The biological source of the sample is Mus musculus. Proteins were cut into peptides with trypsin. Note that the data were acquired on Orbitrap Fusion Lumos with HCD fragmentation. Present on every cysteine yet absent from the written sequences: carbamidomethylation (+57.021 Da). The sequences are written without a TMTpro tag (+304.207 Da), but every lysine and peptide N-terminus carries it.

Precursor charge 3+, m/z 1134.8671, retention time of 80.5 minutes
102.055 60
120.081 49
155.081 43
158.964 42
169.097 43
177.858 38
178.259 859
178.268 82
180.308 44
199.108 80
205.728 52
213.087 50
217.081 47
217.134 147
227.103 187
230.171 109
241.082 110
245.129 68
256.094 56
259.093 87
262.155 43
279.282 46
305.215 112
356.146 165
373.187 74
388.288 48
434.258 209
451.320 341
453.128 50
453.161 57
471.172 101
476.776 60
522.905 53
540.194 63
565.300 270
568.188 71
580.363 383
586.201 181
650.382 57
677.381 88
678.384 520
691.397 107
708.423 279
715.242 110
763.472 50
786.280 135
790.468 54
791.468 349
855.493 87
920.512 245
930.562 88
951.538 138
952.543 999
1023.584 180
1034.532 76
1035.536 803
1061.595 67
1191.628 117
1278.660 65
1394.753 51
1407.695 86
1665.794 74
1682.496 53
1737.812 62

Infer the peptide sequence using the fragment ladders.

A precursor at m/z 1134.8671 with charge 3+ means a neutral mass of 3401.579 Da.

Starting from water plus a proton (19.018), the y series reads from the C-terminus:
y1 451.320: +432.302 = K(+304.21)
y2 580.363: +129.043 = E
y3 708.423: +128.060 = Q
y4 855.493: +147.070 = F
y5 952.543: +97.050 = P
y6 1023.584: +71.041 = A
y(n) 1737.812: +714.228 = a stretch that the mass alone does not identify
From the end of the y ladder to the whole peptide (MH+): 1664.77 = a stretch that the mass alone does not identify

b series, N-terminal residue first, counted from a proton (1.007):
b1 434.258: +433.251 = E with the terminal +304.21
b2 565.300: +131.042 = M
b3 678.384: +113.084 = L/I
b4 791.468: +113.084 = L/I
b5 920.512: +129.044 = E
b6 1035.536: +115.024 = D
b(n) 1191.628: +156.092 = perhaps R, or G + V (order unknown)
b(n) 1278.660: +87.032 = S
b(n) 1407.695: +129.035 = E
b(n) 1665.794: +258.099 = maybe E + E

These singly charged ions give only part of the sequence: EMLLED[156.092]SE[258.099][714.228]APFQEK. Any L could be I.

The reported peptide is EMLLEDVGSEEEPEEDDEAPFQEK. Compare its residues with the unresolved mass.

The gap of 156.092 is VG, calculated 156.090.
The gap of 258.099 is EE, calculated 258.085.
The gap of 714.228 is PEEDDE, calculated 714.234.
Its calculated mass is 3401.584 Da, and the precursor gives 3401.579.

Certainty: confident, 99%
Annotation:
- y5, 952.54
- b6, 1035.54
- b3, 678.38
- y2, 580.36
- b4, 791.47
- y1, 451.32
- y3, 708.42
- b2, 565.30
- b5, 920.51
- b1, 434.26
- int EP, 227.10
- int PEEDD, 586.20
- y6, 1023.58
- int EEP, 356.15
- int PF-CO, 217.13
- b8, 1191.63
- cleaved tag, 305.22
- int PEEDDE, 715.24
- int EE-H2O, 241.08
- y3-NH3, 691.40
- int PEED, 471.17
- int EE, 259.09
- y4, 855.49
- b10, 1407.70
- int EP-CO, 199.11
- int PFQ, 373.19
- b12, 1665.79
- int PF, 245.13
- b9, 1278.66
- y12, 1737.81
- imm(E), 102.06
- y5^2, 476.78
- a3, 650.38
- a4, 763.47
- imm(F), 120.08
- int SE, 217.08
- int AP, 169.10